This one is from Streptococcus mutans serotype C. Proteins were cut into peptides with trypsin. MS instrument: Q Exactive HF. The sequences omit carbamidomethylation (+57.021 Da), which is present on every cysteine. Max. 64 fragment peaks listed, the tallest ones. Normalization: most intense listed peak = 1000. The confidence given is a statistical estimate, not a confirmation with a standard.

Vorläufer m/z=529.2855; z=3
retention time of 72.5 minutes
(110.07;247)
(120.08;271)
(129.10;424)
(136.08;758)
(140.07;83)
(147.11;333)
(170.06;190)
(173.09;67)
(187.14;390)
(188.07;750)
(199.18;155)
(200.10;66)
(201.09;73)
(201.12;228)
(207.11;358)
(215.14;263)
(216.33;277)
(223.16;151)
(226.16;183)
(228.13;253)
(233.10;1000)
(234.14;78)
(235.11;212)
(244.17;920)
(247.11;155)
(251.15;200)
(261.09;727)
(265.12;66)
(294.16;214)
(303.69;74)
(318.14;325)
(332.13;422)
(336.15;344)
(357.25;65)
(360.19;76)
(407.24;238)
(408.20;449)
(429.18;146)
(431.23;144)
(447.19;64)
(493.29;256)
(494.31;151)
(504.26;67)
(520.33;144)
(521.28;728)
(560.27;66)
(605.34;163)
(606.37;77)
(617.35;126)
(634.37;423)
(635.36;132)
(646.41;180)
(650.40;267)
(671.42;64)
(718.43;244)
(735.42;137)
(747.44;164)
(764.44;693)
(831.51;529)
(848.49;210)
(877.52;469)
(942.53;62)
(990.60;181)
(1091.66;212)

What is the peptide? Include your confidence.
MEAYTLINGVHIPK [99%]

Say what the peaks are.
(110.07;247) [imm. H]
(120.08;271) [n/a]
(129.10;424) [y1-H2O]
(136.08;758) [imm. Y]
(140.07;83) [n/a]
(147.11;333) [y1]
(170.06;190) [n/a]
(173.09;67) [n/a]
(187.14;390) [n/a]
(188.07;750) [n/a]
(199.18;155) [n/a]
(200.10;66) [n/a]
(201.09;73) [n/a]
(201.12;228) [n/a]
(207.11;358) [n/a]
(215.14;263) [n/a]
(216.33;277) [n/a]
(223.16;151) [n/a]
(226.16;183) [y2-H2O]
(228.13;253) [n/a]
(233.10;1000) [a2]
(234.14;78) [n/a]
(235.11;212) [n/a]
(244.17;920) [y2]
(247.11;155) [n/a]
(251.15;200) [n/a]
(261.09;727) [b2]
(265.12;66) [n/a]
(294.16;214) [int(GVH)]
(303.69;74) [n/a]
(318.14;325) [int(AYT-H2O)]
(332.13;422) [b3]
(336.15;344) [int(AYT)]
(357.25;65) [y3]
(360.19;76) [n/a]
(407.24;238) [int(GVHI)]
(408.20;449) [int(NGVH)]
(429.18;146) [n/a]
(431.23;144) [n/a]
(447.19;64) [n/a]
(493.29;256) [n/a]
(494.31;151) [y4]
(504.26;67) [n/a]
(520.33;144) [n/a]
(521.28;728) [n/a]
(560.27;66) [n/a]
(605.34;163) [n/a]
(606.37;77) [n/a]
(617.35;126) [n/a]
(634.37;423) [n/a]
(635.36;132) [n/a]
(646.41;180) [n/a]
(650.40;267) [y6]
(671.42;64) [n/a]
(718.43;244) [n/a]
(735.42;137) [n/a]
(747.44;164) [n/a]
(764.44;693) [y7]
(831.51;529) [n/a]
(848.49;210) [n/a]
(877.52;469) [y8]
(942.53;62) [n/a]
(990.60;181) [y9]
(1091.66;212) [y10]

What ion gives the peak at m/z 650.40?
For m/z 650.40, the assignment is y6: the last 6 residues (GVHIPK), charge 1+.

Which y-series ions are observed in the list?
y1, y2, y3, y4, y6, y7, y8, y9 and y10.

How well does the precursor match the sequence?
Calculation gives m/z 529.2851, hence an error of +0.8 ppm.

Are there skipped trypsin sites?
No, none.